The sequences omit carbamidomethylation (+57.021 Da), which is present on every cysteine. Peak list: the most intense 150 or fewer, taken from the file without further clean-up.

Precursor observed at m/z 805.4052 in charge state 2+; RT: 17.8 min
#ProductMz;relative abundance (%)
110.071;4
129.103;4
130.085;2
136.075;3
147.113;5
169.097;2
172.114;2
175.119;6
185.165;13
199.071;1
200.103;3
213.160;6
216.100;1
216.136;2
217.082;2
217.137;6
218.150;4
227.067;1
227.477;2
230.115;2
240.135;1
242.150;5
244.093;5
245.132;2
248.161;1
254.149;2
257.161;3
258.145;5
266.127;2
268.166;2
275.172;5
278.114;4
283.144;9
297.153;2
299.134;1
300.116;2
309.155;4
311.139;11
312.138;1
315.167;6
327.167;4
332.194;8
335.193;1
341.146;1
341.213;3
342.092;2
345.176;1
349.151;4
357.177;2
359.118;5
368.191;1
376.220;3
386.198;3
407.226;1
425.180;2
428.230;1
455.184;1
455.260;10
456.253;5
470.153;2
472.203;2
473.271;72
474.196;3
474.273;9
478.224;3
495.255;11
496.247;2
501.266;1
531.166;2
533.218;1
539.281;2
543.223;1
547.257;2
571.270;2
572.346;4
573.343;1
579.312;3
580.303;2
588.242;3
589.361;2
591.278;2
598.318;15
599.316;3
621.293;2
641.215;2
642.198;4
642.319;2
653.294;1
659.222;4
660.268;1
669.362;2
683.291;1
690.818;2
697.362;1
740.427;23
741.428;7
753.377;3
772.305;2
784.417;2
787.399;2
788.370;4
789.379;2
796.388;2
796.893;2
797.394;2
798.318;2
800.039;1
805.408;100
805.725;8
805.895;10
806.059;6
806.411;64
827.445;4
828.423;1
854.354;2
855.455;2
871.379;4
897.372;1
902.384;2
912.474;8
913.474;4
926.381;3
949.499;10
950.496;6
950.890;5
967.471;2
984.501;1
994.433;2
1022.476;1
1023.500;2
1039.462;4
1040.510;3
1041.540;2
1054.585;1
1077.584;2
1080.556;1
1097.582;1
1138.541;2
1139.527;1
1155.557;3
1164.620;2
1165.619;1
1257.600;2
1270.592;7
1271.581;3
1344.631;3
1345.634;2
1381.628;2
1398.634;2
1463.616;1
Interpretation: DTTQSKPVSSPFSTK
Assignment confidence: 0.90
Other possibilities: n/a
Elemental formula: C69H112N18O26 | Mass error: -2.3 ppm | Intensity explained: 22% | Bond coverage: 9 of 14 | Source protein: Nuclear pore complex protein Nup50 (NUP50, A0AAA9TU20) | Organism: Bos taurus | Residues whose order the peaks leave open: D1-T2, T3-Q4, P7-V8, P11-F12
What each peak is: 805.408 [precursor^2+], 949.499 [y9], 950.496 [y9 isotope], 147.113 [y1], 129.103 [y1-H2O], 579.312 [y5], 1344.631 [b13-H2O], 753.377 [y7], 300.116 [b3-H2O], 1164.620 [y11], 217.082 [b2], 1345.634 [b13-H2O isotope], 1077.584 [y10], 130.085 [y1-NH3], 1257.600 [b12-H2O], 248.161 [y2], 199.071 [b2-H2O], 533.218 [b5], 1165.619 [y11 isotope], 335.193 [y3], 368.191 [y7-H2O^2+], 697.362 [y13^2+]
Likely also present: VLQDDQGDPAVPTQK (2+), giving 213.160 [b2], 275.172 [y2], 376.220 [y3], 473.271 [y4], 571.270 [b5], 740.427 [y7], 855.455 [y8], 871.379 [b8], 912.474 [y9], 1039.462 [b10], 1138.541 [b11], 1155.557 [y11], 1270.592 [y12]

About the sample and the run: This sample is of Bos taurus origin. Recorded for this sample: strain: Holstein; material: rumen epithelium. Digestion: trypsin. Instrument: Q Exactive HF; fragmentation: HCD.